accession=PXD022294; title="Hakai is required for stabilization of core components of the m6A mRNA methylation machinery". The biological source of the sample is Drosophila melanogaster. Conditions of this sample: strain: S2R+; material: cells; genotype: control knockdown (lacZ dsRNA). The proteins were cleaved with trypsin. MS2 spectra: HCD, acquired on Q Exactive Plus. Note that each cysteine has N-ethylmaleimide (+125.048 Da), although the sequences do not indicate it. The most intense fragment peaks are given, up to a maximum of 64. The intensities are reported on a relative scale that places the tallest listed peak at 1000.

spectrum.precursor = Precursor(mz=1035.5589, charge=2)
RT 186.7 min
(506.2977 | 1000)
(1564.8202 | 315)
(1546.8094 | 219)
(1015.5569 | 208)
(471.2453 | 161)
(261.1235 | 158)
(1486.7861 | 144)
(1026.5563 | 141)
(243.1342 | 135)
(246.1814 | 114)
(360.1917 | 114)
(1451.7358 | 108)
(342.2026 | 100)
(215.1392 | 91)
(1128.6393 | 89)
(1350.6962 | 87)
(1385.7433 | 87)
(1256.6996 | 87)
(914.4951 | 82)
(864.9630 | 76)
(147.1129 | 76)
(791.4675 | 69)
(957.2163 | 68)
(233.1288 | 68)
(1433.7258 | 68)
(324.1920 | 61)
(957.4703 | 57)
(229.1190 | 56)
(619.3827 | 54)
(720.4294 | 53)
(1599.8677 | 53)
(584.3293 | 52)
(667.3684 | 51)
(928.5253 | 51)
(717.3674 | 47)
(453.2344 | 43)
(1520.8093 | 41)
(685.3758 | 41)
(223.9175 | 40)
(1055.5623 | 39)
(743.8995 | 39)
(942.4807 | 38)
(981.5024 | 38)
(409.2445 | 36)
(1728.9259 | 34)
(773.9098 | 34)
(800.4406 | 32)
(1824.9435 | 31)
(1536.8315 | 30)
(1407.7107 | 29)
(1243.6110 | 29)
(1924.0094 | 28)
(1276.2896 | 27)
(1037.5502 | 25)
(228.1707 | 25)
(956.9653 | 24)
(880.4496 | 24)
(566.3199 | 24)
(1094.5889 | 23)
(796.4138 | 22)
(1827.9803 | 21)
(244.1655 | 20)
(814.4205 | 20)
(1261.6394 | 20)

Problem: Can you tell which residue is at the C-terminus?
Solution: It is lysine (K).

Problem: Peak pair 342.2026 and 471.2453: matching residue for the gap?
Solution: The gap equals 129.0427 and corresponds to glutamate (E), which has a residue mass of 129.0426.

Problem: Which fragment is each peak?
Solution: 147.1129 y1, 246.1814 y2, 409.2445 y3, 506.2977 y4, 619.3827 y5, 720.4294 y6, 791.4675 y7, 928.5253 y8, 1015.5569 y9, 1128.6393 y10, 1256.6996 y11, 1385.7433 y12, 1486.7861 y13, 743.8995 y13(2+), 1599.8677 y14, 800.4406 y14(2+), 1728.9259 y15, 864.9630 y15(2+), 1827.9803 y16, 914.4951 y16(2+), 243.1342 b2, 342.2026 b3, 471.2453 b4, 584.3293 b5, 685.3758 b6, 814.4205 b7, 942.4807 b8, 1055.5623 b9, 1350.6962 b12, 1451.7358 b13, 1564.8202 b14, 1824.9435 b16, 1924.0094 b17, 228.1707 y2-H2O, 324.1920 b3-H2O, 453.2344 b4-H2O, 566.3199 b5-H2O, 667.3684 b6-H2O, 796.4138 b7-H2O, 1037.5502 b9-H2O, 1261.6394 b11-H2O, 1433.7258 b13-H2O, 717.3674 b13-H2O(2+), 1546.8094 b14-H2O, 773.9098 b14-H2O(2+), 215.1392 a2, 1536.8315 a14, 1026.5563 prec-H2O(2+), 229.1190 internal VE, 233.1288 internal PY-CO, 261.1235 internal PY, 360.1917 internal PYV

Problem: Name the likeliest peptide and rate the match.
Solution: EIVELTEQISHATIPYVK
ID confidence: near certain, 99%
Other contenders: nothing close

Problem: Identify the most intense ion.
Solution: That's y4 at m/z 506.2977, in other words the last 4 residues (PYVK), charge 1+.

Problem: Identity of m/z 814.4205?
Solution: Peak at m/z 814.4205, assigned b7: the first 7 residues (EIVELTE), charge 1+.

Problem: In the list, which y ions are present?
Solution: y1, y2, y3, y4, y5, y6, y7, y8, y9, y10, y11, y12, y13, y14, y15 and y16.

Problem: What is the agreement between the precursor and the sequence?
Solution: Calculation gives m/z 1035.5595, hence an error of -0.6 ppm.